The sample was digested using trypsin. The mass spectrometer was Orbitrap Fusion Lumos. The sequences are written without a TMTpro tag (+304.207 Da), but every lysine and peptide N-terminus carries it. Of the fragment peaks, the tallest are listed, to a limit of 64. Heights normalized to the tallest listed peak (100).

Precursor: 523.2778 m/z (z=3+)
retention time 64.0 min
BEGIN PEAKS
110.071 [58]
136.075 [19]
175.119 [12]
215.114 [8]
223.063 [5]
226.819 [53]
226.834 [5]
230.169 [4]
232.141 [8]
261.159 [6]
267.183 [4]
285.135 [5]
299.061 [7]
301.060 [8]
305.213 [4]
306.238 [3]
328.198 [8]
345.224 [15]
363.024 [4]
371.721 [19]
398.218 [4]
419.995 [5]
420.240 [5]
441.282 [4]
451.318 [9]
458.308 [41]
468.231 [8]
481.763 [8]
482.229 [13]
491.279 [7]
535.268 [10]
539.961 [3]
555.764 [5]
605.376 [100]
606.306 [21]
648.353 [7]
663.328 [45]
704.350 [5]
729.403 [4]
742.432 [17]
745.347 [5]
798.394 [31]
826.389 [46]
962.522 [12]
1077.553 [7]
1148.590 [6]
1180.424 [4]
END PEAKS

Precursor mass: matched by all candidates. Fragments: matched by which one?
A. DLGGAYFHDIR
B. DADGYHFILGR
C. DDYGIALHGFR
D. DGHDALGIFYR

B fits best.

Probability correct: 99%
Matched peaks:
110.071  immonium H
136.075  immonium Y
175.119  y1
215.114  y2-NH3
232.141  y2
261.159  internal FI
285.135  internal HF
305.213  cleaved tag
328.198  y3-NH3
345.224  y3
371.721  y6++
398.218  internal HFI
420.240  b1
441.282  y4-NH3
458.308  y4
481.763  y8++
482.229  b6++
491.279  b2
555.764  b7++
605.376  y5
606.306  b3
663.328  b4
742.432  y6
798.394  a5
826.389  b5
962.522  y8
1077.553  y9
1148.590  y10